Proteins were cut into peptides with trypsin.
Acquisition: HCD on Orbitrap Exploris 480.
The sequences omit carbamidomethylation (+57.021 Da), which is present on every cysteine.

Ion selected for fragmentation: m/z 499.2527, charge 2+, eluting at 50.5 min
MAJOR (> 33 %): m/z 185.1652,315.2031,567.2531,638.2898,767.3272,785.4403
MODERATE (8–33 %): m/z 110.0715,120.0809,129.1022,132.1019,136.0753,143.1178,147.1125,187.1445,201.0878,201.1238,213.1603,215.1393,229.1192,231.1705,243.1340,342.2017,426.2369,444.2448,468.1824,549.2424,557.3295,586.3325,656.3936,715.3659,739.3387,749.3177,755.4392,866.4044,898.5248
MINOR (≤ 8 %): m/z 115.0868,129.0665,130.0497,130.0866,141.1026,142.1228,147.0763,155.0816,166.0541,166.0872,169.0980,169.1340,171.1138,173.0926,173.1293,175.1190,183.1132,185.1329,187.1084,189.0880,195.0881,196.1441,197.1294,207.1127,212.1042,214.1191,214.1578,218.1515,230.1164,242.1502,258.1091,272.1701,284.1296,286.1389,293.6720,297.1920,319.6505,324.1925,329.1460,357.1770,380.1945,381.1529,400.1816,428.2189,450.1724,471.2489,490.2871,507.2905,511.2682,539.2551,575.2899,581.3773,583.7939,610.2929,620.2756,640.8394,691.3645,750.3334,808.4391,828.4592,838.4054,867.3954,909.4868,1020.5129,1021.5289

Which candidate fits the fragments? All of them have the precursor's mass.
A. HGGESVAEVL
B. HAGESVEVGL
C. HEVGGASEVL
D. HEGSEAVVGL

Which one? A, HGGESVAEVL.

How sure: secure, 99%
Ion assignments: 110.0715 H immonium | 132.1019 y1 | 195.0881 b2 | 213.1603 y2-18 | 231.1705 y2 | 284.1296 b6(2+) | 319.6505 b7(2+) | 342.2017 y3-18 | 381.1529 b4 | 450.1724 b5-18 | 468.1824 b5 | 539.2551 a6 | 549.2424 b6-18 | 567.2531 b6 | 610.2929 a7 | 620.2756 b7-18 | 638.2898 b7 | 739.3387 a8 | 749.3177 b8-18 | 767.3272 b8 | 838.4054 a9 | 866.4044 b9